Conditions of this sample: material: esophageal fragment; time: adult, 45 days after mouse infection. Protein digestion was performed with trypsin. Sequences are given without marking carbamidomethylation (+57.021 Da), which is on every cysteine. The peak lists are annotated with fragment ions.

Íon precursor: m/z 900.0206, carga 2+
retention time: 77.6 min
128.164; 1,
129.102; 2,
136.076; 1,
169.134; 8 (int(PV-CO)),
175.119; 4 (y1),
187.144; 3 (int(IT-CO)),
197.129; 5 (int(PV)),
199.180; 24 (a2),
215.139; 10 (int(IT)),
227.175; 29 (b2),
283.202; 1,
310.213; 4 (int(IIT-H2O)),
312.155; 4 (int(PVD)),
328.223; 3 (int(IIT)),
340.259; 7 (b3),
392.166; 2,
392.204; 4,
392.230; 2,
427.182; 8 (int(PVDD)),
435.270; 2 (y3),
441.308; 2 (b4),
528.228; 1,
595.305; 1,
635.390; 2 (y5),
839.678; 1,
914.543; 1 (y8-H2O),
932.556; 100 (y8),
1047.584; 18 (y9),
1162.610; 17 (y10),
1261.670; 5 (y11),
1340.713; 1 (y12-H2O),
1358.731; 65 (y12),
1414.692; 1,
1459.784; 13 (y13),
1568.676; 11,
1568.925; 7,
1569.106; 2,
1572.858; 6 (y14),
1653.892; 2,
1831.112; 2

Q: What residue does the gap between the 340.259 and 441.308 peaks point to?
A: The gap comes to 101.049. The residue that fits is threonine (T), residue mass 101.048.

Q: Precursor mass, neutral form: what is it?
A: The m/z less the proton mass (1.00728), all multiplied by 2, is 1798.027 Da.

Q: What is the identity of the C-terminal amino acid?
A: Residue: arginine (R).

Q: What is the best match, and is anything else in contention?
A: LIITPVDDPSLTVLFR
Estimated probability: 0.99
Close rivals: none close

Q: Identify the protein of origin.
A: Putative immunoglobulin domain superfamily (Sensory guidance protein) (A0A3Q0KT09), residues 595 to 610.

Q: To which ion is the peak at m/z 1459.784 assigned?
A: What appears at m/z 1459.784 is y13, namely the last 13 residues (TPVDDPSLTVLFR), charge 1+.

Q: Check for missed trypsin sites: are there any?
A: Zero missed sites.